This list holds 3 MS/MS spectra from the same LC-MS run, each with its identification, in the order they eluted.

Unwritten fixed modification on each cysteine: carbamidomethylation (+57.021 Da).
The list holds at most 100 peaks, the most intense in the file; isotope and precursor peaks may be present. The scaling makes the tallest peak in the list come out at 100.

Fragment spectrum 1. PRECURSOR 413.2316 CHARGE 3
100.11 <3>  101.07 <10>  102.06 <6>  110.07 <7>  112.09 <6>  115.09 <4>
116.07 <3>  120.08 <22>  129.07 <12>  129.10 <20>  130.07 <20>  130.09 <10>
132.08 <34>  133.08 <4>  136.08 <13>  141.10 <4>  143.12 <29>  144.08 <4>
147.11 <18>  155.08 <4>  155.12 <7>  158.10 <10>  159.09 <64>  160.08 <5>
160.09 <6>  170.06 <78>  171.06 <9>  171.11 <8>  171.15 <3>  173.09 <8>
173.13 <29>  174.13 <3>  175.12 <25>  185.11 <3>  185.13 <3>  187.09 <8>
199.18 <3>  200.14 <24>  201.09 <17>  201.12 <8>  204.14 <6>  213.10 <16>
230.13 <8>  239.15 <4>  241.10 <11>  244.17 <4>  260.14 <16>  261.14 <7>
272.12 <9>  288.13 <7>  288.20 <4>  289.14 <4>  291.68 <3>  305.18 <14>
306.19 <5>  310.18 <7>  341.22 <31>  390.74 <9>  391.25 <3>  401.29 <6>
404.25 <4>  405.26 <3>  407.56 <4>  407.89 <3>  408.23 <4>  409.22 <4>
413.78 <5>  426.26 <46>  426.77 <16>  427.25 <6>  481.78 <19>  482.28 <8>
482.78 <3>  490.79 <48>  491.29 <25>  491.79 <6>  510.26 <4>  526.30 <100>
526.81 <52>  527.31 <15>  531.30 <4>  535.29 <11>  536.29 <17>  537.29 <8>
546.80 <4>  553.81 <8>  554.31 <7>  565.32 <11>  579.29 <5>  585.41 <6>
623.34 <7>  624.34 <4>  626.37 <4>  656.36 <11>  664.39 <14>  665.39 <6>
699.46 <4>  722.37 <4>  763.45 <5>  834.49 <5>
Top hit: WAEAVVRPPGR
Posterior probability: 0.99
Intensity explained: 38%; Protein's organism: Mus musculus; Measured neutral mass: 1236.673 Da
Annotated peaks: 102.06 imm. E | 112.09 imm. R-NH3 | 159.09 imm. W | 160.09 imm. W M+1 | 175.12 y1 | 230.13 a2 | 272.12 int. AEA | 291.68 y5(2+) | 390.74 y7(2+) | 391.25 y7(2+) M+1 | 407.56 precursor-NH3(3+) | 407.89 precursor-NH3(3+) M+1 | 408.23 y4-H2O | 409.22 y4-NH3 | 481.78 y9-H2O(2+) | 482.28 y9-H2O(2+) M+1 | 482.78 y9-H2O(2+) M+2 | 490.79 y9(2+) | 491.29 y9(2+) M+1 | 491.79 y9(2+) M+2 | 526.30 y10(2+) | 526.81 y10(2+) M+1 | 527.31 y10(2+) M+2 | 565.32 y5-NH3 | 664.39 y6-NH3 | 665.39 y6-NH3 M+1 | 763.45 y7-NH3 | 834.49 y8-NH3

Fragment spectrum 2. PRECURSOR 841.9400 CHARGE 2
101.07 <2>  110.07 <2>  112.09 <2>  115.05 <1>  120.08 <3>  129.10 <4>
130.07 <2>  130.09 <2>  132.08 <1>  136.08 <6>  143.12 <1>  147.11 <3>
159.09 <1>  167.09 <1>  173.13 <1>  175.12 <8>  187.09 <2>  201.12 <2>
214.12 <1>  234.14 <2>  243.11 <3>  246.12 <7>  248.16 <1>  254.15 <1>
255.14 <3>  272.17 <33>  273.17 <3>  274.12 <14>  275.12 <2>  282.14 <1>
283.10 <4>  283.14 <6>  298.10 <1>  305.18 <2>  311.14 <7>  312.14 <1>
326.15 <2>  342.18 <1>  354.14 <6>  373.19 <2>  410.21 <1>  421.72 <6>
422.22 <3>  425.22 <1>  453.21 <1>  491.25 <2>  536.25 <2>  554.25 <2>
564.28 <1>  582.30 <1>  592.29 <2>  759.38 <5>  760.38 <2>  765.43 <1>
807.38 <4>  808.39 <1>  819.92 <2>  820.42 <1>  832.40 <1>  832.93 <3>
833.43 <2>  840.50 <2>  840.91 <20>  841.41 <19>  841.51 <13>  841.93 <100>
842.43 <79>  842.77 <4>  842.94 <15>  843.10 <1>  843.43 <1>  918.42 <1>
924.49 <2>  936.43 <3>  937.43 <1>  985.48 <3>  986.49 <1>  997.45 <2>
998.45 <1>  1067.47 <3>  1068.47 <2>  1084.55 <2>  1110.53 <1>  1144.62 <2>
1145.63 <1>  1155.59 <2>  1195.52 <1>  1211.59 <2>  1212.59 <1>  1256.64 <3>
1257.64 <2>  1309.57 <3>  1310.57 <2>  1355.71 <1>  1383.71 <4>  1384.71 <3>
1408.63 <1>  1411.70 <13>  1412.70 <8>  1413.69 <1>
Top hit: YFVTAVSRPGFGEPR
Posterior probability: 0.99
Intensity explained: 63%; Measured neutral mass: 1681.865 Da
Annotated peaks: 112.09 imm. R-NH3 | 120.08 imm. F | 136.08 imm. Y | 173.13 int. VT-CO | 175.12 y1 | 201.12 int. VT | 255.14 y2-NH3 | 272.17 y2 | 273.17 y2 M+1 | 283.14 a2 | 311.14 b2 | 312.14 b2 M+1 | 410.21 b3 | 564.28 b5-H2O | 582.30 b5 | 759.38 y7 | 760.38 y7 M+1 | 832.93 precursor-H2O(2+) | 833.43 precursor-H2O(2+) M+1 | 841.93 precursor(2+) | 842.43 precursor(2+) M+1 | 842.94 precursor(2+) M+2 | 924.49 b8 | 985.48 y9-NH3 | 986.49 y9-NH3 M+1 | 1084.55 y10-NH3 | 1155.59 y11-NH3 | 1256.64 y12-NH3 | 1257.64 y12-NH3 M+1 | 1355.71 y13-NH3 | 1383.71 a13 | 1384.71 a13 M+1 | 1411.70 b13 | 1412.70 b13 M+1
Apparently also in the isolation window: SWVNQMESQTGEASK, 2+, precursor 841.38. Ions: 147.11 y1 | 234.14 y2 | 274.12 b2 | 305.18 y3 | 373.19 b3 | 491.25 y5 | 592.29 y6 | 807.38 y8 | 936.43 y9 | 1067.47 y10 | 1195.52 y11 | 1309.57 y12 | 1408.63 y13

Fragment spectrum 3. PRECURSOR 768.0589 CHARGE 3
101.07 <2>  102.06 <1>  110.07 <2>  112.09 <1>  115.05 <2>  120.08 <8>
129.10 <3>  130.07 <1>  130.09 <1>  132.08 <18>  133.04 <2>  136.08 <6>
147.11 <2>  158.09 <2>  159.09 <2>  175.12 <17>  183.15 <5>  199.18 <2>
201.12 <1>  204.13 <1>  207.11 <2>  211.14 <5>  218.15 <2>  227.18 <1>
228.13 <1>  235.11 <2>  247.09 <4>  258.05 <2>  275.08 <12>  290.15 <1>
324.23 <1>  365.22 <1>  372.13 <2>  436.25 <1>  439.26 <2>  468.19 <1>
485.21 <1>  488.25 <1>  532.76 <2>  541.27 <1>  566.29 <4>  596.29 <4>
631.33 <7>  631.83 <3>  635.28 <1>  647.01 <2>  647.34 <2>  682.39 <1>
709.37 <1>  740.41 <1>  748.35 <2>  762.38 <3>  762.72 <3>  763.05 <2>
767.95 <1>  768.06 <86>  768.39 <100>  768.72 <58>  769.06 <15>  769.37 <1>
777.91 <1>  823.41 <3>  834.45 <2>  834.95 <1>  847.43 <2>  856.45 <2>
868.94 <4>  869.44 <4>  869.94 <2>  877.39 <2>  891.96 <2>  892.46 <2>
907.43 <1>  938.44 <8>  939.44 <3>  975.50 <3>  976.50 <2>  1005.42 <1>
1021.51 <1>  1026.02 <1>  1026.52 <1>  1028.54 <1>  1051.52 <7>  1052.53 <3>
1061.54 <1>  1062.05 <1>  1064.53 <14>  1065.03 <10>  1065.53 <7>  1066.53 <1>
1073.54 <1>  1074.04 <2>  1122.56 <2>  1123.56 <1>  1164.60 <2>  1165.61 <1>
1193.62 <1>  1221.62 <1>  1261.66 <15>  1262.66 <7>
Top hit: YAERDIVQFVPFRDYIDR
Posterior probability: 0.99
Intensity explained: 71%; Measured neutral mass: 2301.155 Da
Annotated peaks: 101.07 imm. Q | 102.06 imm. E | 112.09 imm. R-NH3 | 120.08 imm. F | 136.08 imm. Y | 158.09 y1-NH3 | 175.12 y1 | 207.11 a2 | 235.11 b2 | 290.15 y2 | 488.25 b8(2+) | 532.76 y8-NH3(2+) | 541.27 y8(2+) | 566.29 y4 | 635.28 b5 | 647.01 y15(3+) | 647.34 y15(3+) M+1 | 748.35 b6 | 762.38 precursor-NH3(3+) | 762.72 precursor-NH3(3+) M+1 | 763.05 precursor-NH3(3+) M+2 | 768.06 precursor(3+) | 768.39 precursor(3+) M+1 | 768.72 precursor(3+) M+2 | 769.06 precursor(3+) M+3 | 777.91 y12(2+) | 834.45 y13(2+) | 834.95 y13(2+) M+1 | 847.43 b7 | 868.94 b14(2+) | 869.44 b14(2+) M+1 | 869.94 b14(2+) M+2 | 891.96 y14(2+) | 892.46 y14(2+) M+1 | 975.50 b8 | 976.50 b8 M+1 | 1026.02 y16-NH3(2+) | 1026.52 y16-NH3(2+) M+1 | 1061.54 y17-NH3(2+) | 1062.05 y17-NH3(2+) M+1 | 1064.53 b17(2+) | 1065.03 b17(2+) M+1 | 1065.53 b17(2+) M+2 | 1122.56 b9 | 1123.56 b9 M+1 | 1221.62 b10
Apparently also in the isolation window: NCPLIDNICAFAK, 2+, precursor 768.37. Ions: 147.11 y1 | 218.15 y2 | 275.08 b2 | 365.22 y3 | 372.13 b3 | 436.25 y4 | 485.21 b4 | 596.29 y5 | 709.37 y6 | 823.41 y7 | 938.44 y8 | 1051.52 y9 | 1164.60 y10 | 1261.66 y11

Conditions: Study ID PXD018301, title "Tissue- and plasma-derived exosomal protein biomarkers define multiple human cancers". Species listed for the study: Homo sapiens and Mus musculus. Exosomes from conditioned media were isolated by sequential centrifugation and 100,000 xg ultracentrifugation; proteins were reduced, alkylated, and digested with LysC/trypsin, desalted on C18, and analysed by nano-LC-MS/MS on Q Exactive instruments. Experimental condition: strain: 4T1 (breast cancer cell line); material: exosomes from cell culture supernatant; extract: sequential ultracentrifugation, tryptic digest. Proteins were subjected to digestion with trypsin. How were the ions fragmented? By HCD.